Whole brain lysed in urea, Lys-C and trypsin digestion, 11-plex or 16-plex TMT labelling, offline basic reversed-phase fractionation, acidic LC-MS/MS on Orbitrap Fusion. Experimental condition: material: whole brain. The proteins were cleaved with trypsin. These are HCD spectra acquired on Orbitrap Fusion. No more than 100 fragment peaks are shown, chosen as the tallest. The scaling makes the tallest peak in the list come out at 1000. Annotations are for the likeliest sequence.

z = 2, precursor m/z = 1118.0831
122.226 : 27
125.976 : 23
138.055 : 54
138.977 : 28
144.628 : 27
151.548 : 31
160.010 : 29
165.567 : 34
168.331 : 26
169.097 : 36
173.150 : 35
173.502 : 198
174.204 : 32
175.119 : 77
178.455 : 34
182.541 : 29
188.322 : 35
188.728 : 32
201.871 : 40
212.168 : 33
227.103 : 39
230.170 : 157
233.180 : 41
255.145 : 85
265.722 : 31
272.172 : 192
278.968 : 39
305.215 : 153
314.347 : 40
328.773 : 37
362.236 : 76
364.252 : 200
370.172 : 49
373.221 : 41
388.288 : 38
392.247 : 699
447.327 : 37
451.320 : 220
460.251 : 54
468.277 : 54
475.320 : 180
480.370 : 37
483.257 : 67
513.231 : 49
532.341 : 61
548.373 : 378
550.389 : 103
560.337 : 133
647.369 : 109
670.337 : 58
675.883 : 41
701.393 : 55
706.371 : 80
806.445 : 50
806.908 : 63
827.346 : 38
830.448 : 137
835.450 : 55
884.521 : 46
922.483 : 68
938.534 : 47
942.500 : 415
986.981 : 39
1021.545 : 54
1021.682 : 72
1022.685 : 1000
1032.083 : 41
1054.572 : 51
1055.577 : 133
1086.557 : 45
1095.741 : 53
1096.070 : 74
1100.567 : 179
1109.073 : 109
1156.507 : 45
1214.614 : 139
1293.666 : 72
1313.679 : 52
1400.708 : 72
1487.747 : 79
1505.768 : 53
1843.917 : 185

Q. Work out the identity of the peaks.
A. 392.247 = b1 | 942.500 = y9 | 364.252 = a1 | 272.172 = y2 | 1843.917 = y19 | 1100.567 = y11 | 305.215 = whole tag | 1214.614 = y12 | 560.337 = b3 | 1109.073 = prec-H2O²⁺ | 647.369 = b4 | 255.145 = y2-NH3 | 1487.747 = y15 | 175.119 = y1 | 1293.666 = b11 | 1400.708 = y14 | 922.483 = b7 | 483.257 = internal-PGSQL | 532.341 = a3 | 835.450 = b6 | 701.393 = y6 | 1021.545 = b8 | 460.251 = y4 | 1313.679 = y13 | 370.172 = internal-NGTP | 373.221 = y3

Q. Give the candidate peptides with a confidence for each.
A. [TMTpro]-SPASTSSVNGTPGSQLSTPR
How sure: 99%
Alternative assignments: none close